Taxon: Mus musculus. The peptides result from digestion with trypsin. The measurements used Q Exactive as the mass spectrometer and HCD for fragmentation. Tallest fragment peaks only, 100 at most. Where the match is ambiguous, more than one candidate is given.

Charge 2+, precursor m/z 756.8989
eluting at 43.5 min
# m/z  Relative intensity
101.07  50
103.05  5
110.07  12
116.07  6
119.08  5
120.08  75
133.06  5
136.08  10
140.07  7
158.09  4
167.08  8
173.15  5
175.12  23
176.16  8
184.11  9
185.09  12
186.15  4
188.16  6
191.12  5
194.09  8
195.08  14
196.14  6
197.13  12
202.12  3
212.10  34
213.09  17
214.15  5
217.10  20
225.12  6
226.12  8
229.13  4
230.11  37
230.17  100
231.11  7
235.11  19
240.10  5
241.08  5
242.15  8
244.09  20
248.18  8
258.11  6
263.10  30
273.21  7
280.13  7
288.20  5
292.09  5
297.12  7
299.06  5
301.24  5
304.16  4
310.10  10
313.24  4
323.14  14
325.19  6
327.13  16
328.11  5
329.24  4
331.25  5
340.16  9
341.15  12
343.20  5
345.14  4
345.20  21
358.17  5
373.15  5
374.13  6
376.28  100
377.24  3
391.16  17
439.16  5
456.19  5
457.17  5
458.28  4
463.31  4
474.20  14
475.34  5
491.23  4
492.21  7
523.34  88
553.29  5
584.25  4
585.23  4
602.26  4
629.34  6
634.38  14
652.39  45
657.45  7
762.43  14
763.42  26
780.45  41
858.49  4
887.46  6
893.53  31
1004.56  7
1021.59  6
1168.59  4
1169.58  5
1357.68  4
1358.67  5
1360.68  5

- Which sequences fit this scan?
  FDQTQIQEFK[TMT6plex]
Conf.: firm, 99%

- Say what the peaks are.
  y(1) (376.28), tag ion (230.17), y(2) (523.34), Imm-F (120.08), Imm-Q (101.07), y(3) (652.39), y(4) (780.45), internal QT (230.11), internal QT-H2O (212.10), y(5) (893.53), b(2) (263.10), y(4)-NH3 (763.42), internal DQ (244.09), a(2) (235.11), b(3) (391.16), internal DQT-H2O (327.13), b(4)-H2O (474.20), y(4)-H2O (762.43), y(3)-H2O (634.38), internal QTQ-H2O (340.16), internal QI (242.15), y(6)-NH3 (1004.56), b(4) (492.21), y(6) (1021.59), b(3)-NH3 (374.13), internal TQI-H2O (325.19), internal QE (258.11), b(3)-H2O (373.15), internal QE-H2O (240.10), internal QI-CO (214.15), internal QTQ (358.17), internal TQI (343.20), internal DQT (345.14), b(5)-H2O (602.26), internal QT-CO (202.12)

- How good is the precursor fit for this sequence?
  The computed m/z is 756.8984; the error is therefore +0.6 ppm.